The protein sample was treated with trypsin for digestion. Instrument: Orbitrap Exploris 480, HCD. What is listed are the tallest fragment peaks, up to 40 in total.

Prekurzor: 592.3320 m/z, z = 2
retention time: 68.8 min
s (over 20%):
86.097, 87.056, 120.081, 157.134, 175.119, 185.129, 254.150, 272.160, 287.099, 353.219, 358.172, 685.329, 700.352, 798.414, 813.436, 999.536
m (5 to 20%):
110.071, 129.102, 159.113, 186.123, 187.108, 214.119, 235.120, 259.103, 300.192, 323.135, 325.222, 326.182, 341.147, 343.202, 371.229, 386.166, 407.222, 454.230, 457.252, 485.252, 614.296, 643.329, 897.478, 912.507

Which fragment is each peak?
86.10 [immonium L/I], 87.06 [immonium N], 157.13 [a2], 159.11 [int SV-CO], 175.12 [y1], 185.13 [b2], 187.11 [int SV], 254.15 [b3-H2O], 272.16 [b3], 300.19 [int ISV], 326.18 [y3-NH3], 353.22 [b4-H2O], 371.23 [b4], 407.22 [y7++], 457.25 [y4], 643.33 [y5], 700.35 [y6], 813.44 [y7], 912.51 [y8], 999.54 [y9]

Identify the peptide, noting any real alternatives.
AISVLGWNPAR, 0.99
Looks chimeric with: GDNVIAEYFR (2+), giving 287.10 [b3], 386.17 [b4], 485.25 [y3], 614.30 [y4], 685.33 [y5], 798.41 [y6], 897.48 [y7]